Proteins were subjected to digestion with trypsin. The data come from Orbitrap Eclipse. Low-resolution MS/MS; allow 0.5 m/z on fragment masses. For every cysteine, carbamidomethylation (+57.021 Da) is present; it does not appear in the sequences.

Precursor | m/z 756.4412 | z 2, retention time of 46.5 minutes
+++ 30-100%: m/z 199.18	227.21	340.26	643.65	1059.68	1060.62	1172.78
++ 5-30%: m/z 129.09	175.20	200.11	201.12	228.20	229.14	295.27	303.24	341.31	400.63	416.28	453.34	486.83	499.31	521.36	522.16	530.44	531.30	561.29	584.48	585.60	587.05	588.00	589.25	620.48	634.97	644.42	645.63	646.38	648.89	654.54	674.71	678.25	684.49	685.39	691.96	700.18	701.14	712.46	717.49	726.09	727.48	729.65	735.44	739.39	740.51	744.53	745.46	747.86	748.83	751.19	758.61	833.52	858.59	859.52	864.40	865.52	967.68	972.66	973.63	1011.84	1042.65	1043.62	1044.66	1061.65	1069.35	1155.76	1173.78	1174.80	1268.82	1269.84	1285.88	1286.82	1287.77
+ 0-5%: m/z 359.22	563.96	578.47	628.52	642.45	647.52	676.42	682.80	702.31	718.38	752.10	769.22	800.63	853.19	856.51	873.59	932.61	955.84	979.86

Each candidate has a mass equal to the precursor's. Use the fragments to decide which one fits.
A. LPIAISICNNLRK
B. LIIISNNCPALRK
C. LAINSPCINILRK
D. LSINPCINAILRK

Answer: B

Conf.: almost certain, 99%
Identified fragments: 227.21 (b2); 1059.68 (y9); 199.18 (a2); 1060.62 (y9 13C); 643.65 (y11^2); 340.26 (b3); 1172.78 (y10); 587.05 (y10^2); 1173.78 (y10 13C); 1285.88 (y11); 530.44 (y9^2); 972.66 (y8); 584.48 (y5); 1286.82 (y11 13C); 858.59 (y7); 973.63 (y8 13C); 744.53 (y6); 747.86 (parent-H2O^2); 700.18 (y12^2); 1042.65 (y9-NH3); 859.52 (y7 13C); 303.24 (y2); 727.48 (y6-NH3); 1268.82 (y11-NH3); 486.83 (y8^2); 1269.84 (y11-NH3 13C); 1155.76 (y10-NH3); 416.28 (y3); 654.54 (b6)